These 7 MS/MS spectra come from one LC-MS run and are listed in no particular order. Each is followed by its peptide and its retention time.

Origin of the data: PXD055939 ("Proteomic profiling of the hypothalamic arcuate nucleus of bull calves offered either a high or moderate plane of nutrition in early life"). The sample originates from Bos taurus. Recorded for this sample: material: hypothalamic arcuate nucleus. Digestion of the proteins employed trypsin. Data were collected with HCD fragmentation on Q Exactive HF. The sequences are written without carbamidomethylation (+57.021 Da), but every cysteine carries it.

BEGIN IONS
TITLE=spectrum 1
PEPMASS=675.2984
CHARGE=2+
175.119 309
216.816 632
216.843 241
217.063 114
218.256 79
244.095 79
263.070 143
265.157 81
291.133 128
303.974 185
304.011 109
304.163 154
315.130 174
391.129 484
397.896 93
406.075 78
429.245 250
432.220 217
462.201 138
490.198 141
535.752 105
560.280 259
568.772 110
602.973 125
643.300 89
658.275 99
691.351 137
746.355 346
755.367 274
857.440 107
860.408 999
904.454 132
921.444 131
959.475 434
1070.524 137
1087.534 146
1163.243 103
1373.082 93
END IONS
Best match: M(ox)DQVNWQQER (99%)
Assignments: 860.408 y6, 391.129 b3, 959.475 y7, 746.355 y5, 175.119 y1, 560.280 y4, 432.220 y3, 304.163 y2, 1087.534 y8, 263.070 b2, 490.198 b4, 462.201 a4, 535.752 y8-17^2, 643.300 precursor-64^2, 244.095 internal DQ
Retention time: 32.4 min

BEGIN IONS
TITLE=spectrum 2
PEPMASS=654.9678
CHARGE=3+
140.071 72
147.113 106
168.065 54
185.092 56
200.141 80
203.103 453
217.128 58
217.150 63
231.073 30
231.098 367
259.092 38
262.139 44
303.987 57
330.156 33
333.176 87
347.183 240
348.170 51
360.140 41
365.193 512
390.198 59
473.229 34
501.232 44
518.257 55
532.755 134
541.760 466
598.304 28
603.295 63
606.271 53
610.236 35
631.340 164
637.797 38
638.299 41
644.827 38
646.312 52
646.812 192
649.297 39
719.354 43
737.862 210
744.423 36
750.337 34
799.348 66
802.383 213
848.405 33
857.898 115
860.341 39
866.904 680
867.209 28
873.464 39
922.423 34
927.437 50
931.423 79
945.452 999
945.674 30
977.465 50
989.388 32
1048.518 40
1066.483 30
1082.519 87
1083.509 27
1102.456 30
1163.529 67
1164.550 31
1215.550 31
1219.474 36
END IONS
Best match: TEEEGERGSDEILQNEK (99%)
Assignments: 866.904 y15^2, 203.103 a2, 231.098 b2, 802.383 y14^2, 737.862 y13^2, 631.340 y5, 857.898 y15-18^2, 147.113 y1, 931.423 y16^2, 390.198 y3, 518.257 y4, 501.232 y4-17, 360.140 b3, 649.297 precursor-17^3, 873.464 y7, 644.827 y11^2, 744.423 y6, 1219.474 b11, 610.236 b11^2, 922.423 y16-18^2
Retention time: 30.3 min

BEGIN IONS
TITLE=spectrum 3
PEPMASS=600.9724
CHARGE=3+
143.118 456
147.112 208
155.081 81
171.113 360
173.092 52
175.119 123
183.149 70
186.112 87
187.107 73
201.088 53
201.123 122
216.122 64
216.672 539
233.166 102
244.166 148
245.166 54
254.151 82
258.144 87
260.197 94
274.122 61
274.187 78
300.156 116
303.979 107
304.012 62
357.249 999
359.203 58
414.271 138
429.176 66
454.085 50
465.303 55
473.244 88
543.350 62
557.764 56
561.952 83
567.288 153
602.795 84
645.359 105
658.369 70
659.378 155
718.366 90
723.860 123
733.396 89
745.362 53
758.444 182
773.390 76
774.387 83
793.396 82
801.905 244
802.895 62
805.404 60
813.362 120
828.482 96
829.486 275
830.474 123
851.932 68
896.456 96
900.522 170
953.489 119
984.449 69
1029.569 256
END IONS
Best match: TPGVIENHGYFLNPSR (99%)
Assignments: 171.113 a2, 801.905 y14^2, 567.288 y15^3, 175.119 y1, 723.860 y12^2, 953.489 y8, 896.456 y7, 733.396 y6, 473.244 y4, 602.795 y10^2, 793.396 y14-17^2, 773.390 y13^2, 359.203 y3
Probable co-eluting peptide: AVEAAVDVSLPK/2 at m/z 599.84, with 147.112 y1, 244.166 y2, 300.156 b3, 357.249 y3, 543.350 y5, 828.482 y8
Retention time: 62.0 min

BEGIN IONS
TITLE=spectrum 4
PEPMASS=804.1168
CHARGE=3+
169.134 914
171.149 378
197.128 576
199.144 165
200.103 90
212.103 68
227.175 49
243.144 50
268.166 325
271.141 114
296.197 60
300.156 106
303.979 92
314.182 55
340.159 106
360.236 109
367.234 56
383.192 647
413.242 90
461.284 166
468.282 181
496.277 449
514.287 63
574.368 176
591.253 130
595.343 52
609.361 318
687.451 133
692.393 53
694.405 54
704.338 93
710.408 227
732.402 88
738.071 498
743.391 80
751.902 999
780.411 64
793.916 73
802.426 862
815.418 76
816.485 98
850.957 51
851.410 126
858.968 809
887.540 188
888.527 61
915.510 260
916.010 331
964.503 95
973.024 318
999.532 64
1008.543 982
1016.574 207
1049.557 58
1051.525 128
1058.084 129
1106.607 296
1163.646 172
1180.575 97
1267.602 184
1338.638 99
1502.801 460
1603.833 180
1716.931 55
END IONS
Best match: VVPVADIITPNQFEAELLTGRK (99%)
Assignments: 751.902 y13^2, 1008.543 y18^2, 169.134 internal VP-28, 802.426 y14^2, 858.968 y15^2, 383.192 internal PVAD, 197.128 internal VP, 738.071 y20^3, 1502.801 y13, 496.277 internal PVADI, 171.149 a2, 916.010 y16^2 iso1, 268.166 internal PVA, 973.024 y17^2, 609.361 internal PVADII, 1106.607 y20^2, 915.510 y16^2, 1016.574 y9, 1603.833 y14, 574.368 y5, 1163.646 y10, 461.284 y4, 199.144 b2, 687.451 y6, 1058.084 y19^2, 360.236 y3, 340.159 internal PNQ, 300.156 internal ADI, 964.503 y17-17^2, 413.242 internal ADII, 743.391 y13-17^2, 793.916 y14-17^2, 212.103 internal PN, 296.197 b3, 1049.557 y19-17^2, 367.234 internal VPVA, 1716.931 y15, 227.175 internal II
Probable co-eluting peptide: AGAAASESLFISNHAY/2 at m/z 804.89, with 200.103 b3, 271.141 b4, 591.253 y5, 704.338 y6, 851.410 y7, 1051.525 y9, 1267.602 y11, 1338.638 y12
Retention time: 99.0 min

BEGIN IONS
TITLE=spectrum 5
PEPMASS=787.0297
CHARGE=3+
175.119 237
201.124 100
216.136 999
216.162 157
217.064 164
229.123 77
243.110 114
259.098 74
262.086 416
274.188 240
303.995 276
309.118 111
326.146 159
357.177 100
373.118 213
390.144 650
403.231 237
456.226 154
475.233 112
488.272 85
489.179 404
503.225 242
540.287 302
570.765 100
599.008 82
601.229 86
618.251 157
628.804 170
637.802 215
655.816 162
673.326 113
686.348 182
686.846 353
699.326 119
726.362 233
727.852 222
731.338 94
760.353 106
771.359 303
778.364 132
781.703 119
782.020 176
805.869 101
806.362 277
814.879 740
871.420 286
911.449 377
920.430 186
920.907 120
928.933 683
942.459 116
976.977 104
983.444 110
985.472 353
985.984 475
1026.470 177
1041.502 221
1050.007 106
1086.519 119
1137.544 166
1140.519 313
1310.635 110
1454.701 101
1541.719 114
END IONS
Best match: M(ox)NQIDISSGSGLNDGQWHEVR (99%)
Assignments: 814.879 y15^2, 928.933 y17^2, 390.144 b3, 262.086 b2, 911.449 y7, 985.472 y18^2, 1140.519 y9, 771.359 y14^2, 540.287 y4, 871.420 y16^2, 806.362 y15-17^2, 503.225 b4, 274.188 y2, 403.231 y3, 175.119 y1, 726.362 y5, 727.852 y13^2, 373.118 b3-17, 920.430 y17-17^2, 1026.470 y8, 655.816 y11^2, 326.146 b3-64, 618.251 b5, 456.226 y7^2, 699.326 y12^2, 243.110 internal NQ, 1541.719 y14, 475.233 a4, 1310.635 y11, 976.977 y18-17^2, 805.869 y15-18^2, 1454.701 y13, 201.124 internal IS, 357.177 internal QID, 570.765 y9^2, 731.338 b6, 601.229 b5-17
Retention time: 59.3 min

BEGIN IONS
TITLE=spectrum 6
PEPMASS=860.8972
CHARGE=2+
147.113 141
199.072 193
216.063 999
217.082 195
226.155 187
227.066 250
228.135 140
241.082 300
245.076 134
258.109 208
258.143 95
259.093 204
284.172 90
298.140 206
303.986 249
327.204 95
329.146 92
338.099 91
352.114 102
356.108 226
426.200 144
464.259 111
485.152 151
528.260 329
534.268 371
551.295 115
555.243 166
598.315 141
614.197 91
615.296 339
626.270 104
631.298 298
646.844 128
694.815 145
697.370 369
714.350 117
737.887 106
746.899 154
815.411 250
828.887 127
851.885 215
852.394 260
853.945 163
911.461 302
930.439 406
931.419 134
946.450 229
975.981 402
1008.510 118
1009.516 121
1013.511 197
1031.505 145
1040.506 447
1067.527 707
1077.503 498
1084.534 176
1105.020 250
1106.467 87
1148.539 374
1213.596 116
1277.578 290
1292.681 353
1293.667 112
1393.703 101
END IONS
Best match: ESVQEAFDTVSPM(ox)HK (99%)
Assignments: 1077.503 y9, 930.439 y8, 1148.539 y10, 615.296 y5, 528.260 y4, 1277.578 y11, 852.394 precursor-18^2 iso1, 815.411 y7, 851.885 precursor-18^2, 298.140 b3-18, 1013.511 y9-64, 217.082 b2, 199.072 b2-18, 555.243 b5-18, 694.815 y12-17^2, 426.200 b4-18, 147.113 y1, 551.295 y5-64, 464.259 y4-64, 626.270 b6-18, 329.146 internal QEA, 284.172 y2
Retention time: 54.4 min

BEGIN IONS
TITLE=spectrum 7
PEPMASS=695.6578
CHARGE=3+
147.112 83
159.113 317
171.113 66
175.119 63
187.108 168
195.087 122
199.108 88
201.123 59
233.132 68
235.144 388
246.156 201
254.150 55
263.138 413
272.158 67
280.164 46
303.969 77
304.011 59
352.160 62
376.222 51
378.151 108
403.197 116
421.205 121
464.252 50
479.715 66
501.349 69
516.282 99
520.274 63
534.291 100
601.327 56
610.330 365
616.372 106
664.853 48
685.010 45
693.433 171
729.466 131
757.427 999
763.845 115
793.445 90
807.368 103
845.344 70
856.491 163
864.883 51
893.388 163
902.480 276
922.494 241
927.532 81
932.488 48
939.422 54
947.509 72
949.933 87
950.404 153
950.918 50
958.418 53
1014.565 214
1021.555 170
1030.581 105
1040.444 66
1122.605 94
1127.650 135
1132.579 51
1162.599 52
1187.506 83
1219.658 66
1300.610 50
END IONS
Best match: SVIGDSPELFTHYYDDAR (99%)
Assignments: 159.113 a2, 246.156 y2, 187.108 b2, 893.388 y15^2, 763.845 y12^2, 807.368 y13^2, 949.933 y16^2, 1187.506 y9, 1040.444 y8, 175.119 y1, 864.883 y14^2, 1300.610 y10
Probable co-eluting peptide: YVISAVPPVLGM(ox)K/2 at m/z 695.40, with 147.112 y1, 263.138 b2, 376.222 b3, 464.252 y4, 534.291 b5, 757.427 y7, 856.491 y8, 927.532 y9, 1014.565 y10, 1127.650 y11
Retention time: 79.6 min